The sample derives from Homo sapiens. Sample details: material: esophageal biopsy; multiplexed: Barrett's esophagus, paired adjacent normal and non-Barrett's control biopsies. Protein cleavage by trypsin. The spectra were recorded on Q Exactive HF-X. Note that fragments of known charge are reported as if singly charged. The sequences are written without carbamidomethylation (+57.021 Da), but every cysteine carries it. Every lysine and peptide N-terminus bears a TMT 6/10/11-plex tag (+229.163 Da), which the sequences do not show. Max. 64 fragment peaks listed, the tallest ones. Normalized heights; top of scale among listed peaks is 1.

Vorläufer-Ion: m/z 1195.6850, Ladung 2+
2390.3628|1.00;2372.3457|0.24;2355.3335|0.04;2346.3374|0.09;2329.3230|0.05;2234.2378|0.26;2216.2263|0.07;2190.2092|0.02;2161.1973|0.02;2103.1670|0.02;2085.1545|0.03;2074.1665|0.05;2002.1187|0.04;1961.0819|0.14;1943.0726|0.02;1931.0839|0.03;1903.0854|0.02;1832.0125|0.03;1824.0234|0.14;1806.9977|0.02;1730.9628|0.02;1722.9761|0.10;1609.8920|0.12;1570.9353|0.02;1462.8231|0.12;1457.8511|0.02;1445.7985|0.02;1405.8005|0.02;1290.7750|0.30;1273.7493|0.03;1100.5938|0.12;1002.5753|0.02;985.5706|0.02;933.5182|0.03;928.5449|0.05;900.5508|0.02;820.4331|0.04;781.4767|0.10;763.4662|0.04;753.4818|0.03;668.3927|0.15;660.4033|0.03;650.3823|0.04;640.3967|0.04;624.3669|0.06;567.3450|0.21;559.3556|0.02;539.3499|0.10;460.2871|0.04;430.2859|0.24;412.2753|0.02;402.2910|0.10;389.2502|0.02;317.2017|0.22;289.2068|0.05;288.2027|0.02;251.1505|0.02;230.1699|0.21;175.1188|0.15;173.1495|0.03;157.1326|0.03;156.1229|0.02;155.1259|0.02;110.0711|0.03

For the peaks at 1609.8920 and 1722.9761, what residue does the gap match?
The gap equals 113.0841 and corresponds to leucine or isoleucine (L/I), which has a residue mass of 113.0841.

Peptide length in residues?
It contains 17 residues.

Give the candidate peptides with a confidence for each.
SLHTLFGDKLCTVATLR (0.99)

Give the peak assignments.
H immonium (110.0711), y1 (175.1188), whole tag (230.1699), int. LH (251.1505), y2 (288.2027), a1 (289.2068), b1 (317.2017), y3 (389.2502), a2 (402.2910), b2-H2O (412.2753), b2 (430.2859), y4 (460.2871), a3 (539.3499), y5 (559.3556), b3 (567.3450), a4 (640.3967), b4-H2O (650.3823), y6 (660.4033), b4 (668.3927), a5 (753.4818), b5-H2O (763.4662), b5 (781.4767), y7 (820.4331), a6 (900.5508), b6 (928.5449), y8 (933.5182), b7 (985.5706), b8 (1100.5938), y9-NH3 (1273.7493), y9 (1290.7750), y10 (1405.8005), y11-NH3 (1445.7985), b9 (1457.8511), y11 (1462.8231), b10 (1570.9353), y12 (1609.8920), y13 (1722.9761), b11 (1730.9628), y14-NH3 (1806.9977), y14 (1824.0234), b12 (1832.0125), a13 (1903.0854), b13 (1931.0839), y15-H2O (1943.0726), y15 (1961.0819), b14 (2002.1187), y16 (2074.1665), b15-H2O (2085.1545), b15 (2103.1670), p (2390.3628)

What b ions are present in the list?
b1, b2, b3, b4, b5, b6, b7, b8, b9, b10, b11, b12, b13, b14 and b15.